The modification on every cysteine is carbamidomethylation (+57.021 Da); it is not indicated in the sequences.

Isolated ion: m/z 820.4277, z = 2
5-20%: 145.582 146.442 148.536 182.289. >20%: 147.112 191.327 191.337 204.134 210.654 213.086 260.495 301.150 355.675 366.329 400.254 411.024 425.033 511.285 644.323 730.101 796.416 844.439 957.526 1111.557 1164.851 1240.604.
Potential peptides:
#1 KGDPDAVLTVDEPVGK, confident
Elemental formula: C71H118N18O26
Calculated mass: 1638.8465 Da
Bond coverage: 8 of 15
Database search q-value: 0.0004
Protein's organism: Flavobacterium johnsoniae
Termini: one end was not made by the enzyme
Order not shown by the fragments: K1-D3, P4-V7, T9-V10, P13-V14
Peak identities: 147.112: y1; 204.134: y2; 213.086: int(DP); 301.150: b3; 400.254: y4; 511.285: y5-H2O; 644.323: y6; 796.416: b8; 844.439: y8; 957.526: y9; 1111.557: b11; 1240.604: b12

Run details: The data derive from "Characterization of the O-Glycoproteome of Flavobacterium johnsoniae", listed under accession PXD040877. Sample species: Flavobacterium johnsoniae UW101. Experimental condition: strain: UW101; extract: SDS-PAGE gel bands, trypsin digest. The sample was digested using trypsin. Analysis was carried out on Orbitrap Fusion Lumos.